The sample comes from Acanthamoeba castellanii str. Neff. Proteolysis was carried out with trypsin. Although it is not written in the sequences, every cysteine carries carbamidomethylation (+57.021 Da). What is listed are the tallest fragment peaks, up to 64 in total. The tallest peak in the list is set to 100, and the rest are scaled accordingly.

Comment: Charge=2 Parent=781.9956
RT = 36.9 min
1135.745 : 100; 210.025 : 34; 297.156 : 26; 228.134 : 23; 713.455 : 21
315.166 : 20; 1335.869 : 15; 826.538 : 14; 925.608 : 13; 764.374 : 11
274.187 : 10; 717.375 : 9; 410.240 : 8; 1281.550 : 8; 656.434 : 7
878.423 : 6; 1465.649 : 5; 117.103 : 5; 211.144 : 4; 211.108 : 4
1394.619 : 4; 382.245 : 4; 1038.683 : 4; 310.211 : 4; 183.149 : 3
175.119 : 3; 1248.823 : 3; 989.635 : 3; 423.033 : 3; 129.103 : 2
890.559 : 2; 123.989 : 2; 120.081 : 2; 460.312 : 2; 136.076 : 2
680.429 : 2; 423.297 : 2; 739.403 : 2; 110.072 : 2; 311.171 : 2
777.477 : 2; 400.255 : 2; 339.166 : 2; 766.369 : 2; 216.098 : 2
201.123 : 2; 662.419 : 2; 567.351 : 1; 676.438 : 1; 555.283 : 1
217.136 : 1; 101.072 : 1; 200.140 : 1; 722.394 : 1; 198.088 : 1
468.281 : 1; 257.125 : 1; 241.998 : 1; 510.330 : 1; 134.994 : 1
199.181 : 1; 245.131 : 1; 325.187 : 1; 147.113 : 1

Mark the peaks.
101.072 = imm. Q, 129.103 = y1-H2O, 147.113 = y1, 183.149 = int LP-CO, 198.088 = int QS-H2O, 200.140 = a2, 201.123 = int SL, 211.108 = b2-NH3, 211.144 = int LP, 216.098 = int QS, 228.134 = b2, 297.156 = b3-H2O, 310.211 = int PIV, 315.166 = b3, 410.240 = b4-H2O, 423.297 = int LPIV, 460.312 = y4, 510.330 = int PVTLV, 656.434 = y6, 713.455 = y7, 826.538 = y8, 925.608 = y9, 1038.683 = y10, 1135.745 = y11, 1248.823 = y12, 1335.869 = y13

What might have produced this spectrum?
VQSLPIVLGPVTLVK (near certain, 99%)

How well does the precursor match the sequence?
Theory gives m/z 781.9976; the error is then -2.6 ppm.